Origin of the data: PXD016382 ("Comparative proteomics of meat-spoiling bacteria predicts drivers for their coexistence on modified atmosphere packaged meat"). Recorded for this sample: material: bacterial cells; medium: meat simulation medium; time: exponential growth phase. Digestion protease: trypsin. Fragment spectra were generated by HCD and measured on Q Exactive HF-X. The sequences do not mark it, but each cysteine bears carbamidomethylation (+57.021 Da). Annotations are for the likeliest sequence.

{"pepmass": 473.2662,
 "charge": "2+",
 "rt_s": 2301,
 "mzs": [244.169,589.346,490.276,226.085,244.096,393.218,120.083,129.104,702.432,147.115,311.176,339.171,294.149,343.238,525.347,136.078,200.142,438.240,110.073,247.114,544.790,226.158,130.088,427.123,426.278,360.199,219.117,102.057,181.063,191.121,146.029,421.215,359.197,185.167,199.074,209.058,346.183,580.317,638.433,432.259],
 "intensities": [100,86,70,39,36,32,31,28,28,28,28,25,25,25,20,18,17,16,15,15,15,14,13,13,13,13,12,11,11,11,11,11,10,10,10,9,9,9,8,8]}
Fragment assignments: y1 +K (147.115); y2 +P (244.169); y3 +V (343.238); y4 +M(+15.99) (490.276); y5 +V (589.346); y6 +I (702.432); b2 +EN (244.096); y1-H2O (129.104); y1-NH3 (130.088); y2-H2O (226.158); y4-CH4SO (426.278); y5-CH4SO (525.347); y6-CH4SO (638.433); b2-H2O (226.085); b3-H2O (339.171); b4-H2O (438.240); a1 (102.057); internal VM(+15.99)-CO (219.117); internal VM(+15.99) (247.114); internal VM(+15.99)V (346.183); internal IVM(+15.99) (360.199)
Rank 1: ENIVM(+15.99)VPK
Conf.: confident
Other possibilities: nothing close
Elemental formula: C41H72N10O13S
Calculated mass: 944.5001 Da
Matched intensity: 67%
Backbone bonds with an ion: 6 of 7
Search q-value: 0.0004
From protein: Quaternary amine transport ATP-binding protein (RAK27_17090, A0AAW9JUZ1)
Neutral mass: 944.518 Da